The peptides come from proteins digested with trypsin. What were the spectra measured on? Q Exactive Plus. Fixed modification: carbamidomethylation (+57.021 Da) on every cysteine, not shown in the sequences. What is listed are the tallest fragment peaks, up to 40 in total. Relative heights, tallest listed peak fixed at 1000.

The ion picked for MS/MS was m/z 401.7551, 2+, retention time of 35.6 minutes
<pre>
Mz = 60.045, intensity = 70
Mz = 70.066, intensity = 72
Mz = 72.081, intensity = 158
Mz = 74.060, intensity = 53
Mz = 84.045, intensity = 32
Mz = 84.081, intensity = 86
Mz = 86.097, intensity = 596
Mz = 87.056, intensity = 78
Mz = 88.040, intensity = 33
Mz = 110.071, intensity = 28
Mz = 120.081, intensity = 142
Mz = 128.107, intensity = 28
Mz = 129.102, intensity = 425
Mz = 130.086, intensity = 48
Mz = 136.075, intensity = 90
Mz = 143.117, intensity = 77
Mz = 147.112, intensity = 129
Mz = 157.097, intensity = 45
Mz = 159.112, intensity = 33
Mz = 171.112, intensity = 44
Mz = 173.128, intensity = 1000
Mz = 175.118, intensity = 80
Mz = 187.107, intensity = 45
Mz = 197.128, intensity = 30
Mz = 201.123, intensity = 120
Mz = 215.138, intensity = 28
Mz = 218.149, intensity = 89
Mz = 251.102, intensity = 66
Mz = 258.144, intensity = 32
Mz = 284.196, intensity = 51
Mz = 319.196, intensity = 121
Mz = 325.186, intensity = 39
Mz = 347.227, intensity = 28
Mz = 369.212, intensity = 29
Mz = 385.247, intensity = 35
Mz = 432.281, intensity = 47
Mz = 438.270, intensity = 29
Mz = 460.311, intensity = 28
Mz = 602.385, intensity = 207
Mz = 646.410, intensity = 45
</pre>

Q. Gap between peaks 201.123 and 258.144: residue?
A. The separation is 57.021, consistent with glycine (G) at residue mass 57.021.

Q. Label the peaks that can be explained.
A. a(1) 60.05, immonium T 74.06, immonium K-NH3 84.08, immonium L/I 86.10, y(1)-H2O 129.10, y(1)-NH3 130.09, int(LG-CO) 143.12, y(1) 147.11, int(LG) 171.11, a(2) 173.13, int(LT-H2O) 197.13, b(2) 201.12, int(LT) 215.14, y(2) 218.15, b(3) 258.14, int(LGL) 284.20, y(3) 319.20, y(4) 432.28, y(6) 602.39

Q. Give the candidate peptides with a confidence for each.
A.
1. SLGLLTAK, probability 99%

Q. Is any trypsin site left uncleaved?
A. Zero.

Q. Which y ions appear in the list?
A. y1, y2, y3, y4 and y6.

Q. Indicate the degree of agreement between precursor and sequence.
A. The error is -0.4 ppm relative to the theoretical m/z of 401.7553.